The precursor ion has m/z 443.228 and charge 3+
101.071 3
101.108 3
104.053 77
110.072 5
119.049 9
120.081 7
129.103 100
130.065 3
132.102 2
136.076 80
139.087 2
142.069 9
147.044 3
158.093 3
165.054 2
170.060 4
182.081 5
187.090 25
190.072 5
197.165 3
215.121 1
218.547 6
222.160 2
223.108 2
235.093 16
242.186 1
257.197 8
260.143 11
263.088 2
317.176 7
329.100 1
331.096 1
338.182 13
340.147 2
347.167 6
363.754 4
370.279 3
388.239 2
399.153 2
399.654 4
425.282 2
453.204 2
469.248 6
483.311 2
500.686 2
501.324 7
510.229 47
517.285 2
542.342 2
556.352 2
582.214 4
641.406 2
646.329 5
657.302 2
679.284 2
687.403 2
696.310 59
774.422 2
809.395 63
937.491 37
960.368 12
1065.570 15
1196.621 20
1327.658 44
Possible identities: {"MMKKLWGDRY": 0.99}
Calculated mass: 1326.6577 Da
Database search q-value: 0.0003
Organism: Homo sapiens
Peak annotations: y1 (182.08), y2 (338.18), y3 (453.20), y4 (510.23), y5 (696.31), y6 (809.40), y7 (937.49), y7(2+) (469.25), y9 (1196.62), b2 (263.09), b4(2+) (260.14), y5-NH3 (679.28), y5-NH3(2+) (340.15), b3-H2O(2+) (187.09), a2 (235.09), prec (1327.66), internal KL (242.19), internal KK (257.20), internal KKL (370.28), internal MKK (388.24), internal MKKL (501.32), immonium K (101.11), immonium M (104.05), immonium Y (136.08)

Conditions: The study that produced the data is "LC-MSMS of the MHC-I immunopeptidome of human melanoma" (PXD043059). The sample is from Homo sapiens. Keep in mind that nobody digested this sample with a protease before measuring it. Measured on orbitrap.